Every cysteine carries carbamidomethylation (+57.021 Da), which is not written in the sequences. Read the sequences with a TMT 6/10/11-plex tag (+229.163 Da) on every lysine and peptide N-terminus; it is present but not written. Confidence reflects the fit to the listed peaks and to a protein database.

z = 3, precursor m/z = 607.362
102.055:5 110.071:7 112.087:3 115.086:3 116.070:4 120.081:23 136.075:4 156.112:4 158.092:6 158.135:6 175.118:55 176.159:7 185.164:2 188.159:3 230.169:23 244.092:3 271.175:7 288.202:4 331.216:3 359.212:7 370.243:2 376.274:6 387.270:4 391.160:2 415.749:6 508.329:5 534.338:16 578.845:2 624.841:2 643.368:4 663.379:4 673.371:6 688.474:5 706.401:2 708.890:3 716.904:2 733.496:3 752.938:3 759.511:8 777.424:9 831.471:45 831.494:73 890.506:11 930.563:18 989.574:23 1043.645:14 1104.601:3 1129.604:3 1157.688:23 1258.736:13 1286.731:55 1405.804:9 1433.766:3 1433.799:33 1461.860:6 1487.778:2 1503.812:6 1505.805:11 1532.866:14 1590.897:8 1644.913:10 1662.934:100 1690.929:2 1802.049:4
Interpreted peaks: 175.118 is y1 +R | 288.202 is y2 +I | 387.270 is y3 +V | 534.338 is y4 +F | 663.379 is y5 +E | 777.424 is y6 +N | 890.506 is y7 +L | 989.574 is y8 +V | 1104.601 is y9 +D | 1461.860 is y10 +K | 359.212 is b1 +E | 831.494 is b3 +KD | 930.563 is b4 +V | 1043.645 is b5 +L | 1157.688 is b6 +N | 1286.731 is b7 +E | 1433.799 is b8 +F | 1532.866 is b9 +V | 158.092 is y1-17 | 271.175 is y2-17 | 370.243 is y3-17 | 708.890 is b8-17^2 | 331.216 is a1 | 688.474 is a2 | 1258.736 is a7 | 1405.804 is a8 | 244.092 is int NE | 391.160 is int NEF | 102.055 is immonium E | 112.087 is immonium R-17 | 120.081 is immonium F | 230.169 is tag ion
Interpretation: EKDVLNEFVIR [0.99]
Calculated monoisotopic mass: 1819.0609 Da; Matched intensity: 63%; Cleavages seen: 10 of 10; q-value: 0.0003; Residues whose order the peaks leave open: none

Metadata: Origin (species): Nematostella vectensis. Sample details: material: decellularized mesoglea (extracellular matrix). The protein sample was treated with trypsin for digestion. Spectrometer: Q Exactive.